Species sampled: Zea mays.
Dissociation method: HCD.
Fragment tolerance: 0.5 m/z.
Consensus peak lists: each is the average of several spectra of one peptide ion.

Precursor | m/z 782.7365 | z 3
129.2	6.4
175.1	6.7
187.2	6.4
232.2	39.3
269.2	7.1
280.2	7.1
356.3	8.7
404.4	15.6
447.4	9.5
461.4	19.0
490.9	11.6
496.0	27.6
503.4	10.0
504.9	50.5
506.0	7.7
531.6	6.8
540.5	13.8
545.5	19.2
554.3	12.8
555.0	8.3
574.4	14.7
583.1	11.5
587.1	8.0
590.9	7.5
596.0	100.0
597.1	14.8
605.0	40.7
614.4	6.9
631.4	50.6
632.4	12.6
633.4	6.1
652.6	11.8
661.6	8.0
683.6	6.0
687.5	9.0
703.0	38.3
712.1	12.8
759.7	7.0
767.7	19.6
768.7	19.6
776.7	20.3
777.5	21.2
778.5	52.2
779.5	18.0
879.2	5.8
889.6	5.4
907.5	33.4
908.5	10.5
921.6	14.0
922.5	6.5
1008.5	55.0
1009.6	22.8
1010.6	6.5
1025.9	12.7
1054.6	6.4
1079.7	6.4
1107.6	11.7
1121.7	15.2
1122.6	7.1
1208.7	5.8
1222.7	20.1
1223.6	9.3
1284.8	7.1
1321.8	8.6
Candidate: QAPPGPRPHSVTITEFGAVGDGR [0.99]
PTMs: none; Theoretical neutral mass: 2345.1876 Da; Matched intensity: 49%; Cleavages seen: 13 of 22
Labelled peaks:
129.2	6.4 unknown
175.1	6.7 y(1)
187.2	6.4 unknown
232.2	39.3 y(2)
269.2	7.1 a(3)
280.2	7.1 b(3)-NH3
356.3	8.7 unknown
404.4	15.6 y(4)
447.4	9.5 unknown
461.4	19.0 unknown
490.9	11.6 unknown
496.0	27.6 unknown
503.4	10.0 y(5)
504.9	50.5 y(10)++
506.0	7.7 unknown
531.6	6.8 unknown
540.5	13.8 unknown
545.5	19.2 unknown
554.3	12.8 unknown
555.0	8.3 unknown
574.4	14.7 y(6)
583.1	11.5 unknown
587.1	8.0 unknown
590.9	7.5 unknown
596.0	100.0 unknown
597.1	14.8 unknown
605.0	40.7 unknown
614.4	6.9 y(7)-NH3
631.4	50.6 y(7)
632.4	12.6 y(7) isotope
633.4	6.1 unknown
652.6	11.8 y(13)-H2O++
661.6	8.0 unknown
683.6	6.0 unknown
687.5	9.0 b(7)-NH3
703.0	38.3 unknown
712.1	12.8 unknown
759.7	7.0 unknown
767.7	19.6 unknown
768.7	19.6 unknown
776.7	20.3 unknown
777.5	21.2 unknown
778.5	52.2 y(8)
779.5	18.0 y(8) isotope
879.2	5.8 unknown
889.6	5.4 y(9)-H2O
907.5	33.4 y(9)
908.5	10.5 y(9) isotope
921.6	14.0 b(9)-NH3
922.5	6.5 unknown
1008.5	55.0 y(10)
1009.6	22.8 y(10) isotope
1010.6	6.5 unknown
1025.9	12.7 y(20)++
1054.6	6.4 unknown
1079.7	6.4 unknown
1107.6	11.7 unknown
1121.7	15.2 y(11)
1122.6	7.1 y(11) isotope
1208.7	5.8 b(12)-NH3
1222.7	20.1 y(12)
1223.6	9.3 y(12) isotope
1284.8	7.1 unknown
1321.8	8.6 y(13)